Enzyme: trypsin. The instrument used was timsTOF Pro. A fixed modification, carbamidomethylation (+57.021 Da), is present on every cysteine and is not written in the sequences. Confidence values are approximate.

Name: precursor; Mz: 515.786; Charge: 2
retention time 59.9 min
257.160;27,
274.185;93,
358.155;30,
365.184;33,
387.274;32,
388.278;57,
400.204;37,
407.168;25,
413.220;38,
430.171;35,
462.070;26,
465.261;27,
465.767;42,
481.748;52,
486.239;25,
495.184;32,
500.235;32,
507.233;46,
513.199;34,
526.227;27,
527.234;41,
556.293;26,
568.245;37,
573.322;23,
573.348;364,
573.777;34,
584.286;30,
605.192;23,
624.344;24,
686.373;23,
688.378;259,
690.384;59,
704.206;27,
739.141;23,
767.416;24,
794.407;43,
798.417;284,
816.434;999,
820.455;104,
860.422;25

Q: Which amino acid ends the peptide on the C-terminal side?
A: Arginine, symbol R.

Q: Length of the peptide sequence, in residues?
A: Its length is 8 residues.

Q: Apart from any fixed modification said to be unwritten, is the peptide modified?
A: Modifications to report: none.

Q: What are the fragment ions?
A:
274.19 y(2)+
387.27 y(3)+
573.35 y(4)+
688.38 y(5)+
816.43 y(6)+
465.26 y(7)++
257.16 y(2)-NH3+
798.42 y(6)-H2O+
400.20 y(6)-NH3++
430.17 internal QDW

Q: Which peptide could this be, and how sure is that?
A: TIQDWIVR [0.99]

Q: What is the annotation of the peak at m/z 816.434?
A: The peak at m/z 816.434 comes from y(6)+, that is, the last 6 residues (QDWIVR), charge 1+.

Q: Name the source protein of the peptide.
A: Cobalt-zinc-cadmium resistance protein CzcA (SAMN05444388_1253, A0A1M6Y2J2), residues 162 to 169.

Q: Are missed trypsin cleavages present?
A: Count: 0.

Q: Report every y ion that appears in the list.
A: y2, y3, y4, y5, y6 and y7.